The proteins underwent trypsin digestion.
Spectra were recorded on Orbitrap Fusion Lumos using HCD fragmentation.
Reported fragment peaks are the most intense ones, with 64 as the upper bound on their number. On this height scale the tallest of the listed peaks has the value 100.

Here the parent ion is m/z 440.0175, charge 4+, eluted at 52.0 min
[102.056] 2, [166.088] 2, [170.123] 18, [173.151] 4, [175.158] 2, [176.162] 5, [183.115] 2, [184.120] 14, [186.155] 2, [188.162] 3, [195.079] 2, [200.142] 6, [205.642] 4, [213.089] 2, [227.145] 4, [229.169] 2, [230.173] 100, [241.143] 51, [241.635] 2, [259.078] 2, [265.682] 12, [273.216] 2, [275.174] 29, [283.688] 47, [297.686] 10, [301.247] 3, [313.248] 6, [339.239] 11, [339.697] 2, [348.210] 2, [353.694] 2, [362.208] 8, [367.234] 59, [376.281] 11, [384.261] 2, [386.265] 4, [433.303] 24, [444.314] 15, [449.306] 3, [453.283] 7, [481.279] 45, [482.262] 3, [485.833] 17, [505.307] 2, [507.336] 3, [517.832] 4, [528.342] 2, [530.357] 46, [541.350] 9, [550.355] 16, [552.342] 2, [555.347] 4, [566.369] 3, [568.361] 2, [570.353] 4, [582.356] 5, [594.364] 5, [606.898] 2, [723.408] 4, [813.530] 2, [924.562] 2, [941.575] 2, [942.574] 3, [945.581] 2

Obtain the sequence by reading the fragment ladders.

Precursor (4+) at m/z 440.0175: neutral mass 1756.041 Da.

y ladder, starting at 19.018 for water plus a proton, read from the C-terminus:
y1 376.281: +357.263 = K(+229.16)
y2 433.303: +57.022 = G
y3 530.357: +97.054 = P
Difference between MH+ and the last y ion: 1226.69 = an unread stretch

Series: b; read from: N-terminus; start: a proton (1.007):
b1 367.234: +366.227 = H with the terminal +229.16
b2 481.279: +114.045 = N
b3 594.364: +113.085 = L/I
b4 723.408: +129.044 = E

b 723.408 plus y 530.357 differs from the neutral mass plus two protons by 504.29 = possibly K(+229.16) + M(+15.99) (order not shown)

Partial sequence: (tmt)-HNLE[gap 504.29]PGK(tmt). L is written for L/I.

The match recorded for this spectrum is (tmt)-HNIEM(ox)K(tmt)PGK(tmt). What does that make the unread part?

504.29 Da is M(ox)K(tmt), whose residues add up to 504.293.
The whole peptide comes to 1756.027 Da, against 1756.041 measured.

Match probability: 99%
Peak annotations: 102.056 is Imm-E; 184.120 is b1++; 230.173 is whole tag; 241.143 is b2++; 265.682 is y3++; 297.686 is b3++; 339.239 is a1; 353.694 is b4-NH3++; 362.208 is b4++; 367.234 is b1; 376.281 is y1; 433.303 is y2; 444.314 is y4++; 453.283 is a2; 481.279 is b2; 485.833 is y5-CH4SO++; 505.307 is int M(ox)K(tmt); 517.832 is y5++; 530.357 is y3; 550.355 is y6-CH4SO++; 566.369 is a3; 582.356 is y6++; 594.364 is b3; 723.408 is b4